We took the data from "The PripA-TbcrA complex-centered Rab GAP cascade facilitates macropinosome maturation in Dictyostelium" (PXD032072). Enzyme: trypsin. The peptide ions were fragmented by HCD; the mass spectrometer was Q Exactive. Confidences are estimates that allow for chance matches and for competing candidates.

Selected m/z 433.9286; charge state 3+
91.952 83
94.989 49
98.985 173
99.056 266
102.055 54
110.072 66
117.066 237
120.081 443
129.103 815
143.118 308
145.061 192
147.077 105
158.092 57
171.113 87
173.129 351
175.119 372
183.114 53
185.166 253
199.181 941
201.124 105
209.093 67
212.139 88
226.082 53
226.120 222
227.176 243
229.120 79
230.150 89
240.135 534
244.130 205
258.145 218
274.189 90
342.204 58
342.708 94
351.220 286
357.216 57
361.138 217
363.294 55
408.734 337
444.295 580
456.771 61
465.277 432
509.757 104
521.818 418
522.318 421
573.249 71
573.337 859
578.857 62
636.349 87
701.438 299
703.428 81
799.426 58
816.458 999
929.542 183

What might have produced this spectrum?
GSILIDKEGLVR
ID confidence: 0.99

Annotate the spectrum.
E immonium	102.055
a2	117.066
internal GL-CO	143.118
b2	145.061
y1-NH3	158.092
internal GL	171.113
internal SI-CO	173.129
y1	175.119
internal SI-H2O	183.114
internal IL-CO	199.181
internal SI	201.124
internal IL	227.176
internal ID	229.120
a3	230.150
b3-H2O	240.135
internal DK	244.130
b3	258.145
y2	274.189
internal LID	342.204
y6-NH3++	342.708
y6++	351.220
internal IDK	357.216
y7++	408.734
y4	444.295
y8++	465.277
y9++	521.818
y9++ iso1	522.318
y5	573.337
y6	701.438
y7-NH3	799.426
y7	816.458
y8	929.542

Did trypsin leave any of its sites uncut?
Total missed: 1 (after K7).

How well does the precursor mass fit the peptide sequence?
Compared with the calculated m/z (433.9259), the error amounts to +6.3 ppm.

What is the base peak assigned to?
The ion y7 accounts for m/z 816.458: the last 7 residues (DKEGLVR), charge 1+.